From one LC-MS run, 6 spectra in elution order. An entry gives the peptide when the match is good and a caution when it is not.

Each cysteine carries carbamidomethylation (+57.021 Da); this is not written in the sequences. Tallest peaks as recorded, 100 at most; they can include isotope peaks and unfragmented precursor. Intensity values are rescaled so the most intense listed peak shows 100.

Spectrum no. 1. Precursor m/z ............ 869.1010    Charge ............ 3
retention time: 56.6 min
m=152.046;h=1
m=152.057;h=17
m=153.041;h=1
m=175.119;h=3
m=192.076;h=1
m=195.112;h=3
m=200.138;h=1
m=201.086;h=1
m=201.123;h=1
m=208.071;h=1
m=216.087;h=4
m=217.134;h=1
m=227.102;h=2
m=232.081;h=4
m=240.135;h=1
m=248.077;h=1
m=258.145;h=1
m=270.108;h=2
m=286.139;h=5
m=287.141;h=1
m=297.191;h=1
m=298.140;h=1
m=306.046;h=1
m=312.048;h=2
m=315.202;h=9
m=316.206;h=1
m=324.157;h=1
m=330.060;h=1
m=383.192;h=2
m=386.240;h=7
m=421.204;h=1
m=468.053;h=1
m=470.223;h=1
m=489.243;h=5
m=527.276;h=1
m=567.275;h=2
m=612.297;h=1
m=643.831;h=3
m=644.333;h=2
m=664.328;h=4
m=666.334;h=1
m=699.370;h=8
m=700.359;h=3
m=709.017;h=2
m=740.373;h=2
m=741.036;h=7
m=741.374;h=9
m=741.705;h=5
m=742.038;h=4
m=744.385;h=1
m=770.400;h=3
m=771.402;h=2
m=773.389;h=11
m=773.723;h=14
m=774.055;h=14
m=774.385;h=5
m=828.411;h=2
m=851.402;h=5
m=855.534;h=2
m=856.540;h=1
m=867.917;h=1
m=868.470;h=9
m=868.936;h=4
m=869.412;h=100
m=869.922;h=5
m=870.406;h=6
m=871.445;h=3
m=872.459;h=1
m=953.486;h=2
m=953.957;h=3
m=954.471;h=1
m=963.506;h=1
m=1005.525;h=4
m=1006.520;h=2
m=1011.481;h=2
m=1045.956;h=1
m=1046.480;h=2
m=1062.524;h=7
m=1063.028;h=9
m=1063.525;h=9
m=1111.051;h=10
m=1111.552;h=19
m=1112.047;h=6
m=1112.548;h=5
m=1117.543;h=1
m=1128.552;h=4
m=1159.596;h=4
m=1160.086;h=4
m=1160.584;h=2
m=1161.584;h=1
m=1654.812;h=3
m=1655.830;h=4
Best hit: GDLPPPEAATPETAKEQTAPSEAPAK at M+2 [highly likely, 90%]
Calculated monoisotopic mass: 2602.2762 Da; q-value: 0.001; Protein's organism: Ruegeria pomeroyi; Residues the ladder does not order: G1-L3, P6-T10, P11-K15, E16-Q17, P20-S21, P24-K26
Fragment matches:
| m/z | ion |
|---|---|
| 1111.552 | y22 2+ iso1 |
| 773.723 | y23 3+ iso1 |
| 774.055 | y23 3+ iso2 |
| 773.389 | y23 3+ |
| 1111.051 | y22 2+ |
| 1063.525 | y21 2+ iso2 |
| 315.202 | y3 |
| 1063.028 | y21 2+ iso1 |
| 699.370 | y7 |
| 1062.524 | y21 2+ |
| 386.240 | y4 |
| 1112.047 | y22 2+ iso2 |
| 286.139 | b3 |
| 1112.548 | y22 2+ iso3 |
| 774.385 | y23 3+ iso3 |
| 1128.552 | y11 |
| 770.400 | y8 |
| 1654.812 | y16 |
| 871.445 | y9 |
| 567.275 | internal-PPEAAT |
| 771.402 | y8 iso1 |
| 383.192 | b4 |
| 258.145 | y5 2+ |
| 298.140 | internal-PEA |
| 240.135 | internal-APA |
| 200.138 | y2-H2O |
| 421.204 | internal-PPPE |
| 324.157 | internal-PPE |
| 316.206 | y3 iso1 |
| 201.123 | y2-NH3 |
| 470.223 | internal-PEAAT |
| 297.191 | y3-H2O |
| 287.141 | b3 iso1 |

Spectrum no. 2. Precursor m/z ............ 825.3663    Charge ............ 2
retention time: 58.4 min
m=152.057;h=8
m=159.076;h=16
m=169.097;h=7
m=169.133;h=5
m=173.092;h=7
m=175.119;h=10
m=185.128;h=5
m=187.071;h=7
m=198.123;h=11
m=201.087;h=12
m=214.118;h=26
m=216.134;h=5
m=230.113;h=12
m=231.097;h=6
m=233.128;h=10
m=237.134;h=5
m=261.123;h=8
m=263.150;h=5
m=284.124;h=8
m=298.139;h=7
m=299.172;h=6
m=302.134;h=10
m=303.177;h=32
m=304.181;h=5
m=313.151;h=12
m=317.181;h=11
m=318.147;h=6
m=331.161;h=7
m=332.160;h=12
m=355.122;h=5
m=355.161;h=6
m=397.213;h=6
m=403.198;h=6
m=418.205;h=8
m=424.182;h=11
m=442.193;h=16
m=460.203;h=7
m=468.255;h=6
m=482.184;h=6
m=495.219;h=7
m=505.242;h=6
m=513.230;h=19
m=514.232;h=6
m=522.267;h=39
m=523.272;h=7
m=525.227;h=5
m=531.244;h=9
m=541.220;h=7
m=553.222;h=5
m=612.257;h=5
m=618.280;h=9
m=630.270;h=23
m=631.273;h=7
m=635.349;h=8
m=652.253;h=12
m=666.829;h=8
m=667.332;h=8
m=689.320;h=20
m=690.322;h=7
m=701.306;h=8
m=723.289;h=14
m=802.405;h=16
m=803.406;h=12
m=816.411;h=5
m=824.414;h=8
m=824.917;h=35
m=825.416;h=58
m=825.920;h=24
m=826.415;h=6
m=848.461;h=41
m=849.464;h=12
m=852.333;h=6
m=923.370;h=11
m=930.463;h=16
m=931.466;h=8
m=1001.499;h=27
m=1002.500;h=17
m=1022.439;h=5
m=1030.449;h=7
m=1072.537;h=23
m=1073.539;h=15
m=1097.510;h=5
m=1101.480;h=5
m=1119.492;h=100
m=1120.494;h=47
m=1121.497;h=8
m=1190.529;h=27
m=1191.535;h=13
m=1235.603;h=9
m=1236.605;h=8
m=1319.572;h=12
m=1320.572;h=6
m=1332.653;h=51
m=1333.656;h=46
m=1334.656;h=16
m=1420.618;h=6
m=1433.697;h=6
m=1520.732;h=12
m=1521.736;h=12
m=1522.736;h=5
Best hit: SAATEAPVAEAPAEGGEA and a sodium ion in place of a proton (+21.982 Da), position not fixed by the fragments [highly likely, 90%]
Protein's organism: Ruegeria pomeroyi
Fragment matches:
| m/z | ion |
|---|---|
| 1119.492 | y12 |
| 1120.494 | y12 iso1 |
| 1190.529 | y13 |
| 630.270 | y7 |
| 513.230 | b6-H2O |
| 159.076 | b2 |
| 442.193 | b5-H2O |
| 1191.535 | y13 iso1 |
| 313.151 | b4-H2O |
| 1319.572 | y14 |
| 230.113 | b3 |
| 201.087 | y2-H2O |
| 923.370 | y10 |
| 302.134 | internal-ATE |
| 531.244 | b6 |
| 1121.497 | y12 iso2 |
| 701.306 | y8 |
| 284.124 | internal-ATE-H2O |
| 298.139 | internal-EAP |
| 631.273 | y7 iso1 |
| 331.161 | b4 |
| 460.203 | b5 |
| 355.161 | internal-PAEG |
| 852.333 | y9 |
| 1320.572 | y14 iso1 |
| 1420.618 | y15 |
| 514.232 | b6-H2O iso1 |
| 1022.439 | y11 |
| 1101.480 | y12-H2O |
| 612.257 | y7-H2O |

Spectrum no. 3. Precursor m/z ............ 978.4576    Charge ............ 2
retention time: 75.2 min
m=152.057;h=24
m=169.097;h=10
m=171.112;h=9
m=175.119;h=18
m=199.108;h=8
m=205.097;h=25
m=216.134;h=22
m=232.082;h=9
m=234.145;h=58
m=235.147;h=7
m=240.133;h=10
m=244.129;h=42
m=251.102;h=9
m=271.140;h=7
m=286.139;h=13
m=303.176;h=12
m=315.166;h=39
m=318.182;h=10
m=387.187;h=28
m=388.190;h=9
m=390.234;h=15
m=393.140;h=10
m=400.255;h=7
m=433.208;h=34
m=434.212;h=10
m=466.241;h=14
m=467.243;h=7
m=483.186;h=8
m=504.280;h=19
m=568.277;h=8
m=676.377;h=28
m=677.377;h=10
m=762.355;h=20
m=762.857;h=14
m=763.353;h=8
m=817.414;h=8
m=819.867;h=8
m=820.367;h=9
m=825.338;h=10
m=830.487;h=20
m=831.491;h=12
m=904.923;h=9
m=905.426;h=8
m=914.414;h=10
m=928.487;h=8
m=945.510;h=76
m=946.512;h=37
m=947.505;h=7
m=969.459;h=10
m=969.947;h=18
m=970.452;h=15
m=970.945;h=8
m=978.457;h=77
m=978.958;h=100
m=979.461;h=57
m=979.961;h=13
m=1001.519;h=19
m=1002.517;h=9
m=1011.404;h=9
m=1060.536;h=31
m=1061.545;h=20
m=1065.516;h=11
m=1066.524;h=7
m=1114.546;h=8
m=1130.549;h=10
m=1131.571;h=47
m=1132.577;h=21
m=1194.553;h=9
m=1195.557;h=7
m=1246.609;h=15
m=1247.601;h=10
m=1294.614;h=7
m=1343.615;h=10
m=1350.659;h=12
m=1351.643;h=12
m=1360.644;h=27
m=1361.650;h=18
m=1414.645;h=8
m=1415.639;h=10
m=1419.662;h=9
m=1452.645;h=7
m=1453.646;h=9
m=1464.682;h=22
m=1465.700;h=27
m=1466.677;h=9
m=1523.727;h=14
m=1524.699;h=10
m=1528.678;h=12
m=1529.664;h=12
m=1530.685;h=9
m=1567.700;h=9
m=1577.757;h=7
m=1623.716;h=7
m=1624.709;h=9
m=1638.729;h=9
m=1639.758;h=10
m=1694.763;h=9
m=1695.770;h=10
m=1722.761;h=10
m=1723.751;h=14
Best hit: FGLDYNDAN(deam)DRAVNGVSK [almost certain, 99%]
Calculated monoisotopic mass: 1954.9021 Da; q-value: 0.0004; Protein's organism: Ruegeria pomeroyi; Residues the ladder does not order: R11-V13, S17-K18
Fragment matches:
| m/z | ion |
|---|---|
| 978.958 | p 2+ iso1 |
| 978.457 | p 2+ |
| 945.510 | y9 |
| 234.145 | y2 |
| 979.461 | p 2+ iso2 |
| 1131.571 | y11 |
| 244.129 | internal-GVS |
| 946.512 | y9 iso1 |
| 433.208 | b4 |
| 1060.536 | y10 |
| 1360.644 | y13 |
| 205.097 | b2 |
| 216.134 | y2-H2O |
| 1132.577 | y11 iso1 |
| 762.355 | y14 2+ |
| 830.487 | y8 |
| 1061.545 | y10 iso1 |
| 504.280 | y5 |
| 969.947 | p-NH3 2+ |
| 1361.650 | y13 iso1 |
| 970.452 | p-NH3 2+ iso1 |
| 1246.609 | y12 |
| 390.234 | y4 |
| 762.857 | y14 2+ iso1 |
| 1723.751 | b16 iso1 |
| 1523.727 | y14 |
| 979.961 | p 2+ iso3 |
| 286.139 | internal-GLD |
| 831.491 | y8 iso1 |
| 434.212 | b4 iso1 |
| 1343.615 | y13-NH3 |
| 318.182 | b3 |
| 969.459 | p-H2O 2+ |
| 1722.761 | b16 |
| 825.338 | b7 |
| 393.140 | internal-DYN |
| 820.367 | y15 2+ iso1 |
| 1011.404 | b9 |
| 171.112 | internal-GL |
| 1453.646 | b13 iso1 |
| 904.923 | y17 2+ |
| 1638.729 | y15 |
| 1624.709 | b15 iso1 |
| 928.487 | y9-NH3 |
| 905.426 | y17 2+ iso1 |
| 819.867 | y15 2+ |
| 970.945 | p-NH3 2+ iso2 |
| 763.353 | y14 2+ iso2 |
| 1114.546 | y11-NH3 |
| 1623.716 | b15 |
| 1452.645 | b13 |
| 235.147 | y2 iso1 |
| 271.140 | internal-VNG |

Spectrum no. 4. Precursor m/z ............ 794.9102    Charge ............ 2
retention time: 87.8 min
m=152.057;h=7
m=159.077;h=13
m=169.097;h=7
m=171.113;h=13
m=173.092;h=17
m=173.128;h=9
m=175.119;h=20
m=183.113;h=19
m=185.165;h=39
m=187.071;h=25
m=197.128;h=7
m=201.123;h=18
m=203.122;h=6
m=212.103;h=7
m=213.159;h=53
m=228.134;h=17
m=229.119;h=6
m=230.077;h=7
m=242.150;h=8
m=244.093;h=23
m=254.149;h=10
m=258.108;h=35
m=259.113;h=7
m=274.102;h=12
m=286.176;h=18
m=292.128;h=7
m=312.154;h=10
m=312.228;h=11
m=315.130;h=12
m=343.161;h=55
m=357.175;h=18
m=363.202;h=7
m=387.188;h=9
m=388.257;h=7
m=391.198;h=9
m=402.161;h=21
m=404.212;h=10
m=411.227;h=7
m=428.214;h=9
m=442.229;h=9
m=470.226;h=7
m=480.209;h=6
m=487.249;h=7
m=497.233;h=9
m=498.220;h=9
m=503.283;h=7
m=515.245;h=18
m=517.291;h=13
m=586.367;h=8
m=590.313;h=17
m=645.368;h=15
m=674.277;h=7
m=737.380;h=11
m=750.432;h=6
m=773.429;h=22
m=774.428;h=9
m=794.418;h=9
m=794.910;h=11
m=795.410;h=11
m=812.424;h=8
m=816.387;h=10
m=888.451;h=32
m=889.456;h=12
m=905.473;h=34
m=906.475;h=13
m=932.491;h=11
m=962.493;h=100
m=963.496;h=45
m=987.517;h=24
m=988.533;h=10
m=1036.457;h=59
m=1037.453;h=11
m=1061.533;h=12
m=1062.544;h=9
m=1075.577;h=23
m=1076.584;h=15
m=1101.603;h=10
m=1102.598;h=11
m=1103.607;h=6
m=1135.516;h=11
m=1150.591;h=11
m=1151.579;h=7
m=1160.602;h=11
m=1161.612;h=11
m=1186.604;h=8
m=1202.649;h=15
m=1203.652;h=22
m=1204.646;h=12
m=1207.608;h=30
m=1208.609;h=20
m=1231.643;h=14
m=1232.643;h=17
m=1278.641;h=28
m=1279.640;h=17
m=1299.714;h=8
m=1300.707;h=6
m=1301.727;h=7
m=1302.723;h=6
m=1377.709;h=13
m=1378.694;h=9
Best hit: DAAVAVETAKDWVGR at M+1 [highly likely, 90%]
Calculated monoisotopic mass: 1586.8053 Da; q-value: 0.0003; Protein's organism: Ruegeria pomeroyi; Residues the ladder does not order: D1-A2, T8-D11, W12-G14
Fragment matches:
| m/z | ion |
|---|---|
| 258.108 | b3 |
| 187.071 | b2 |
| 175.119 | y1 |
| 357.175 | b4 |
| 1232.643 | y11 iso1 |
| 1231.643 | y11 |
| 159.077 | a2 |
| 517.291 | y4 |
| 1061.533 | y9 |
| 1160.602 | y10 |
| 932.491 | y8 |
| 1161.612 | y10 iso1 |
| 1062.544 | y9 iso1 |
| 428.214 | b5 |
| 259.113 | b3 iso1 |

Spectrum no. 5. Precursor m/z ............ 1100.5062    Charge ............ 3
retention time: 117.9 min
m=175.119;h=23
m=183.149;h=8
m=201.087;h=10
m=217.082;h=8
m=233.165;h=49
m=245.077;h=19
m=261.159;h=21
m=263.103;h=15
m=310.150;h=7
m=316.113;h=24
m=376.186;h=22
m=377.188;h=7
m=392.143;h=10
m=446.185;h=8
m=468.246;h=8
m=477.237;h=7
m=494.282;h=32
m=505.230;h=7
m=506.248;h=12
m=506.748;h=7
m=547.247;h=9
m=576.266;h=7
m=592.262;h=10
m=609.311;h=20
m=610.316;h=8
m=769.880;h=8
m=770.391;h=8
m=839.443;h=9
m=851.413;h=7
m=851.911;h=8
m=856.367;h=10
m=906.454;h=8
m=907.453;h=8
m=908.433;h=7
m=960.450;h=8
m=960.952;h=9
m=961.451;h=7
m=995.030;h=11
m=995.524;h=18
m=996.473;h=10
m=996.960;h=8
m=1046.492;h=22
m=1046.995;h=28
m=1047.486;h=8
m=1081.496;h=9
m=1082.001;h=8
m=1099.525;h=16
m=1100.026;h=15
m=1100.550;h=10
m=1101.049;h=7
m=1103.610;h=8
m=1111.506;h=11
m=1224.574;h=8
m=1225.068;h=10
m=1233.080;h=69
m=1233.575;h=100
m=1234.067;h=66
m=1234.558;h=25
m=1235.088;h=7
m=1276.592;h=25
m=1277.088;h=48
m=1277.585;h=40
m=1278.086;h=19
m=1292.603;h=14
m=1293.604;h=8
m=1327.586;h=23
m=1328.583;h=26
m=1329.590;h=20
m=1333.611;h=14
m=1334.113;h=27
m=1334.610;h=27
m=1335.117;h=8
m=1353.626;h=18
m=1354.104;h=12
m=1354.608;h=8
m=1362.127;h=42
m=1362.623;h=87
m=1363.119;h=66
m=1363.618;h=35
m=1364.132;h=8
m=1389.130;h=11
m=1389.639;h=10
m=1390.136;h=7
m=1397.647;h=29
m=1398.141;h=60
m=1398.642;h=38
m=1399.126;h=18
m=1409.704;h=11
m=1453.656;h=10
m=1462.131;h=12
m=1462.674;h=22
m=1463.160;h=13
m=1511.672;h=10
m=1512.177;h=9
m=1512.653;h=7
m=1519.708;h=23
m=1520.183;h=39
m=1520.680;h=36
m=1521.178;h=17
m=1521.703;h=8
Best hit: LFDEAGNSPFETASMYSGGGGLVSSIDDYRR at M+1 [more likely than not, 75%]; alternatively LFDEAGN(deam)SPFETASMYSGGGGLVSSIDDYRR [less likely, 20%]
Deamidation and a 13C precursor both add about 1 Da.
Protein's organism: Ruegeria pomeroyi
Fragment matches for the leading candidate:
| m/z | ion |
|---|---|
| 1233.575 | y23 2+ iso1 |
| 1362.623 | y26 2+ iso1 |
| 1233.080 | y23 2+ |
| 1363.119 | y26 2+ iso2 |
| 1234.067 | y23 2+ iso2 |
| 1398.141 | y27 2+ iso1 |
| 233.165 | a2 |
| 1277.088 | y24 2+ iso1 |
| 1362.127 | y26 2+ |
| 1277.585 | y24 2+ iso2 |
| 1398.642 | y27 2+ iso2 |
| 1363.618 | y26 2+ iso3 |
| 494.282 | y3 |
| 1397.647 | y27 2+ |
| 1046.995 | y20 2+ iso1 |
| 1334.113 | y25 2+ iso1 |
| 1334.610 | y25 2+ iso2 |
| 1234.558 | y23 2+ iso3 |
| 1276.592 | y24 2+ |
| 316.113 | internal-DEA |
| 175.119 | y1 |
| 1046.492 | y20 2+ |
| 376.186 | b3 |
| 261.159 | b2 |
| 609.311 | y4 |
| 1278.086 | y24 2+ iso3 |
| 1353.626 | y26-NH3 2+ |
| 1333.611 | y25 2+ |
| 506.248 | y8 2+ |
| 1389.130 | y27-NH3 2+ |
| 1389.639 | y27-NH3 2+ iso1 |
| 392.143 | internal-FDE |
| 1225.068 | y23-NH3 2+ iso1 |
| 960.952 | y18 2+ iso1 |
| 769.880 | y15 2+ |
| 906.454 | y7-H2O |
| 610.316 | y4 iso1 |
| 1335.117 | y25 2+ iso3 |
| 1224.574 | y23-NH3 2+ |
| 960.450 | y18 2+ |
| 851.911 | y16 2+ iso1 |
| 907.453 | y7-H2O iso1 |
| 506.748 | y8 2+ iso1 |
| 377.188 | b3 iso1 |
| 1390.136 | y27-NH3 2+ iso2 |
| 851.413 | y16 2+ |
| 576.266 | b5 |
| 505.230 | b4 |
| 908.433 | y17-NH3 2+ |
| 961.451 | y18 2+ iso2 |
| 477.237 | a4 |

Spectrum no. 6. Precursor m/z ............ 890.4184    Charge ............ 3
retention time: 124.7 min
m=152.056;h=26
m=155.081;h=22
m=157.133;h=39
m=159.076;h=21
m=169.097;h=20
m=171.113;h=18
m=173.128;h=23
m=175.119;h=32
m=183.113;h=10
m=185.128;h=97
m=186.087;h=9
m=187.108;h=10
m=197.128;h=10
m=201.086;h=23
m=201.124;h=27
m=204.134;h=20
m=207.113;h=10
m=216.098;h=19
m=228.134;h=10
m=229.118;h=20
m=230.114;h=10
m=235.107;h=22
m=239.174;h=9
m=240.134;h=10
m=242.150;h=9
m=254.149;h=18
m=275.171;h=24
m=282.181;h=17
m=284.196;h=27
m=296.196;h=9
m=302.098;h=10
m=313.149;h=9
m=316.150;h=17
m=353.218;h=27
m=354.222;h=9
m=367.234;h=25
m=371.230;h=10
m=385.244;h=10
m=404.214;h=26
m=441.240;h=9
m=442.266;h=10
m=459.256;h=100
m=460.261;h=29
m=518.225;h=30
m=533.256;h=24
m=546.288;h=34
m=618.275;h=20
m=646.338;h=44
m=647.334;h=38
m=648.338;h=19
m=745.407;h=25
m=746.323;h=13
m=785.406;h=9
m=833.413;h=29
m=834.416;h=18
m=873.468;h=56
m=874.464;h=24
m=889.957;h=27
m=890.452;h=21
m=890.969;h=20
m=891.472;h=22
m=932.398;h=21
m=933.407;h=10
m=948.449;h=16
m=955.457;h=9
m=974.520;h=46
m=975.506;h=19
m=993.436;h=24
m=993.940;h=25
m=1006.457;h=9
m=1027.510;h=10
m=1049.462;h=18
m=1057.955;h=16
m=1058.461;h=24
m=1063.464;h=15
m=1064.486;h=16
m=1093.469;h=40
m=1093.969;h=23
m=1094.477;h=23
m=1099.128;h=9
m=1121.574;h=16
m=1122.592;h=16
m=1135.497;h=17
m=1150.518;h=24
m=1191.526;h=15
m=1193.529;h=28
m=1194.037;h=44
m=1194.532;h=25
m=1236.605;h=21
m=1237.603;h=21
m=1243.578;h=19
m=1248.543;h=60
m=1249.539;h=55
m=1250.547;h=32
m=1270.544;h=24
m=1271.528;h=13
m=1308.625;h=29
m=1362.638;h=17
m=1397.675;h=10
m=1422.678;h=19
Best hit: IAVSLAEGTQMNAIGGADDWTSPGGTK with a sodium ion in place of a proton (+21.982 Da); the site is not settled [highly likely, 90%]
Protein's organism: Ruegeria pomeroyi
Fragment matches:
| m/z | ion |
|---|---|
| 459.256 | y5 |
| 185.128 | b2 |
| 1248.543 | y13 |
| 1249.539 | y13 iso1 |
| 1194.037 | y24 2+ iso1 |
| 1093.469 | y22 2+ |
| 157.133 | a2 |
| 546.288 | y6 |
| 1250.547 | y13 iso2 |
| 833.413 | y8 |
| 460.261 | y5 iso1 |
| 1308.625 | b13 |
| 1193.529 | y24 2+ |
| 353.218 | b4-H2O |
| 284.196 | b3 |
| 1194.532 | y24 2+ iso2 |
| 1058.461 | y21 2+ iso1 |
| 1093.969 | y22 2+ iso1 |
| 1094.477 | y22 2+ iso2 |
| 216.098 | internal-GGT |
| 834.416 | y8 iso1 |
| 1057.955 | y21 2+ |
| 948.449 | y9 |
| 1063.464 | y10 |
| 1191.526 | y12 |
| 371.230 | b4 |
| 302.098 | internal-ADD |
| 228.134 | internal-IGG |
| 186.087 | internal-GGA |
| 242.150 | internal-AIG |
| 313.149 | internal-PGGT |
| 354.222 | b4-H2O iso1 |
| 441.240 | y5-H2O |

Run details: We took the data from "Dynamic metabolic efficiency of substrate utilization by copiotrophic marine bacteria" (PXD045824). Organisms in this study: Alteromonas macleodii and Ruegeria pomeroyi DSS-3. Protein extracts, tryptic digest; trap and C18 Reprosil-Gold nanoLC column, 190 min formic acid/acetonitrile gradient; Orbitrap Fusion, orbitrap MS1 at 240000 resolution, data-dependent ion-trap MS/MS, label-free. The protein sample was treated with trypsin for digestion. Spectrometer: Orbitrap Fusion.